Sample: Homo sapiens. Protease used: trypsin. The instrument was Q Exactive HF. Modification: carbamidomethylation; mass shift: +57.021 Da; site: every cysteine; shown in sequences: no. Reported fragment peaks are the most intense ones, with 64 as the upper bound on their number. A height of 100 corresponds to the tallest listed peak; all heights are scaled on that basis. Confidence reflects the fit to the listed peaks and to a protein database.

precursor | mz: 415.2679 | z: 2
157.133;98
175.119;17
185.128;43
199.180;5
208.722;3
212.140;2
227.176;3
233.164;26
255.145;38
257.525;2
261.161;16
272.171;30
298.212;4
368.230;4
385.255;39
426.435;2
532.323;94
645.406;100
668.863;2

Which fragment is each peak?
{"157.133": "a2", "175.119": "y1", "185.128": "b2", "199.180": "int(LL-CO)", "227.176": "int(LL)", "233.164": "int(LF-CO)", "255.145": "y2-NH3", "261.161": "int(LF)", "272.171": "y2", "298.212": "b3", "368.230": "y3-NH3", "385.255": "y3", "532.323": "y4", "645.406": "y5"}

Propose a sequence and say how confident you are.
ALLFIPR
Posterior probability: 95%